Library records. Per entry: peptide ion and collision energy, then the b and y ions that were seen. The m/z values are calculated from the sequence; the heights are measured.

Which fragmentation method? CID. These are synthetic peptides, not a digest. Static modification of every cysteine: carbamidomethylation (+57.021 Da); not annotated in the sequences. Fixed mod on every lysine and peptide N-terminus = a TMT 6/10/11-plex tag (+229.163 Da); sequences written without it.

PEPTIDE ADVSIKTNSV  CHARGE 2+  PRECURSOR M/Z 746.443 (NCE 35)
301.207 160 b1
319.161 13 y3
416.234 999 b2
515.303 226 b3
536.842 480 b6++
587.366 266 b7++
596.343 80 y9++
602.335 240 b4
644.387 559 b8++
687.903 893 b9++
715.419 506 b5
777.467 306 y5
890.551 146 y6
977.583 453 y7
1072.677 27 b6
1076.651 786 y8
1173.724 53 b7
1191.678 213 y9

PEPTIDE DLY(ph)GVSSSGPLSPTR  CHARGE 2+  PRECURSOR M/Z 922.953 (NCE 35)
276.167 20 y2
345.197 919 b1
373.219 420 y3
407.725 10 y8++
458.281 400 b2
460.251 659 y4
544.291 30 y11++
573.336 50 y5
670.388 529 y6
694.316 50 y13++
701.311 400 b3
727.410 649 y7
750.858 20 y14++
758.332 340 b4
814.442 490 y8
857.401 919 b5
901.474 839 y9
944.433 130 b6
988.506 999 y10
1031.465 110 b7
1087.574 130 y11
1118.497 70 b8
1144.596 539 y12
1175.518 200 b9
1272.571 60 b10
1385.655 589 b11
1387.625 300 y13
1472.687 120 b12
1500.709 719 y14
1569.740 20 b13
1670.788 110 b14

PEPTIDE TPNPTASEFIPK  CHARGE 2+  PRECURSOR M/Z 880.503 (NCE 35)
331.218 120 b1
376.276 80 y1
473.328 999 y2
542.314 100 b3
586.413 70 y3
609.850 30 y9++
715.398 30 y11++
733.481 90 y4
740.414 40 b5
811.451 70 b6
862.524 30 y5
898.483 30 b7
949.556 110 y6
1020.593 50 y7
1027.526 110 b8
1121.640 20 y8
1174.594 240 b9
1218.693 130 y9
1287.678 470 b10
1332.736 10 y10
1429.789 240 y11

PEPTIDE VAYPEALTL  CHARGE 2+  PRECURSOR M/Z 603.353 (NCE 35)
233.150 400 y2
546.313 150 y5
563.339 200 b3
643.366 150 y6
789.434 100 b5
860.472 350 b6
973.556 999 b7

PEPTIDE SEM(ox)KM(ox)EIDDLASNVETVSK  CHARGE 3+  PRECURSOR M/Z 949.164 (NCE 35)
376.276 214 y1
446.245 71 b2
463.308 500 y2
549.290 71 b5++
562.376 214 y3
613.812 71 b6++
663.424 642 y4
670.354 71 b7++
696.383 214 y11++
727.867 428 b8++
753.896 999 y12++
785.381 785 b9++
792.466 856 y5
810.438 357 y13++
841.923 428 b10++
874.959 71 y14++
877.441 571 b11++
891.535 357 y6
920.957 357 b12++
977.979 214 b13++
1005.578 285 y7
1027.513 714 b14++
1092.034 143 b15++
1092.610 571 y8
1142.558 214 b16++
1163.647 285 y9
1192.092 285 b17++
1235.608 143 b18++
1276.731 500 y10
1391.758 285 y11

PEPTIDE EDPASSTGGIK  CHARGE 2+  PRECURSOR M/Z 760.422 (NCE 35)
359.213 120 b1
376.276 130 y1
474.240 999 b2
475.279 280 y8++
489.360 20 y2
546.381 40 y3
603.403 80 y4
642.330 30 b4
704.450 50 y5
729.362 80 b5
791.482 60 y6
816.394 20 b6
878.514 70 y7
917.441 20 b7
949.552 10 y8
974.463 10 b8
1031.484 30 b9
1046.604 889 y9
1144.568 70 b10
1161.631 60 y10

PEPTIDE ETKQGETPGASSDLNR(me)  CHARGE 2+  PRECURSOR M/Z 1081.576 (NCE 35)
359.213 50 b1
416.262 500 y3
417.209 50 y8++
460.260 40 b2
516.259 80 y10++
531.289 30 y4
618.321 60 y5
665.374 20 b8++
693.885 20 b9++
705.353 70 y6
729.404 80 b10++
772.920 50 b11++
776.390 70 y7
816.436 70 b12++
817.518 270 b3
833.411 120 y8
851.950 200 y14++
873.949 569 b13++
902.474 839 y15++
930.464 999 y9
945.577 460 b4
987.513 490 b15++
1002.598 440 b5
1031.512 619 y10
1131.641 859 b6
1160.554 70 y11
1217.576 410 y12
1232.689 669 b7
1329.741 90 b8
1345.634 130 y13
1386.763 60 b9
1457.800 110 b10
1544.832 40 b11
1631.864 40 b12
1702.892 90 y14
1746.891 799 b13
1803.940 70 y15
1859.975 30 b14
1974.018 120 b15

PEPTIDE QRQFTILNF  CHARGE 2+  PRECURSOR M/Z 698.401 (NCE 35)
280.129 60 y2
358.229 30 b1
393.213 30 y3
395.232 30 b4++
445.756 180 b5++
502.298 430 b6++
514.330 30 b2
519.790 10 y8++
558.840 689 b7++
607.345 100 y5
615.861 999 b8++
642.388 20 b3
789.457 50 b4
890.505 70 b5
1003.589 210 b6
1038.573 40 y8
1116.673 240 b7
1230.716 20 b8

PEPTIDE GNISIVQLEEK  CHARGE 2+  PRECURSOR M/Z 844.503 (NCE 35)
287.192 70 b1
376.276 639 y1
401.235 220 b2
438.255 20 y5++
487.790 100 y6++
505.318 500 y2
514.319 290 b3
601.351 400 b4
634.361 290 y3
644.390 50 y9++
701.411 80 y10++
714.435 529 b5
747.445 380 y4
813.503 999 b6
875.504 380 y5
941.562 430 b7
974.572 579 y6
1054.646 260 b8
1087.656 240 y7
1174.688 539 y8
1183.688 400 b9
1287.772 140 y9
1312.731 330 b10
1401.815 80 y10

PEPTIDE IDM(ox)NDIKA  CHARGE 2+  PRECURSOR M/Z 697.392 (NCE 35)
343.254 130 b1
447.313 130 y2
458.281 599 b2
468.755 30 y6++
526.268 20 y7++
560.397 999 y3
605.317 30 b3
652.868 460 b7++
675.424 380 y4
719.360 40 b4
789.467 50 y5
834.386 549 b5
936.502 310 y6
947.471 70 b6
1051.529 140 y7

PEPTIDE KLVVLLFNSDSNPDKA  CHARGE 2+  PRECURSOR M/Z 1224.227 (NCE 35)
447.313 460 y2
562.340 30 y3
587.428 380 b1
588.788 80 y9++
659.393 430 y4
662.323 10 y10++
693.468 10 b8++
700.512 280 b2
718.865 10 y11++
736.984 20 b9++
773.435 80 y5
775.407 40 y12++
794.497 180 b10++
799.581 440 b3
838.013 20 b11++
860.468 669 y6
874.475 30 y14++
895.035 60 b12++
898.649 609 b4
931.017 20 y15++
943.561 20 b13++
975.494 120 y7
1001.075 90 b14++
1011.733 539 b5
1062.526 130 y8
1124.817 470 b6
1176.569 260 y9
1179.704 999 b15++
1271.885 200 b7
1323.638 370 y10
1385.928 180 b8
1436.722 290 y11
1472.960 70 b9
1549.806 250 y12
1587.987 599 b10
1648.874 210 y13
1675.019 60 b11
1747.943 130 y14
1789.062 320 b12
1861.027 120 y15